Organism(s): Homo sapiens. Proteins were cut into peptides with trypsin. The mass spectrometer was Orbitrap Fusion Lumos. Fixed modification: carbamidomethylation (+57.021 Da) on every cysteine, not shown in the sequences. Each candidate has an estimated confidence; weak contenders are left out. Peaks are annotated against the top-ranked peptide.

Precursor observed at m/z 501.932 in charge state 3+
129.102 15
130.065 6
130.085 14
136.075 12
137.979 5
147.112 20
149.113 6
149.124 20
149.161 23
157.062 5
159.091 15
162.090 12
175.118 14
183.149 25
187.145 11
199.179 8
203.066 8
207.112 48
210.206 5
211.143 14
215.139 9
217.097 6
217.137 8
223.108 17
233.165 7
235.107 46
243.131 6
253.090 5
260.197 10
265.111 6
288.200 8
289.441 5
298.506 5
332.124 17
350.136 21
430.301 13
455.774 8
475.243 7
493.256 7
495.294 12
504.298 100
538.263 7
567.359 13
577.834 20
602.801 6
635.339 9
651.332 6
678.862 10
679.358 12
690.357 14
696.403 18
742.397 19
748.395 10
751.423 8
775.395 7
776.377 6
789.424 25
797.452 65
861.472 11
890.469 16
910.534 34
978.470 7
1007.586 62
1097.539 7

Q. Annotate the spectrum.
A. [(147.112, "y1"), (260.197, "y2"), (187.145, "y3++"), (430.301, "y4"), (567.359, "y5"), (696.403, "y6"), (797.452, "y7"), (910.534, "y8"), (455.774, "y8++"), (1007.586, "y9"), (504.298, "y9++"), (577.834, "y10++"), (635.339, "y11++"), (678.862, "y12++"), (235.107, "b2"), (350.136, "b3"), (129.102, "y1-H2O"), (130.085, "y1-NH3"), (495.294, "y9-H2O++"), (217.097, "b2-H2O"), (332.124, "b3-H2O"), (207.112, "a2"), (183.149, "int(PL-CO)"), (203.066, "int(SD)"), (211.143, "int(PL)"), (215.139, "int(LT)"), (679.358, "y12++ 13C")]

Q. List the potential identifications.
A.
- FSDFPLTEHGLIK (confident)

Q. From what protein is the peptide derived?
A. Cone cGMP-specific 3',5'-cyclic phosphodiesterase subunit alpha' (PDE6C, P51160), residues 511 to 523.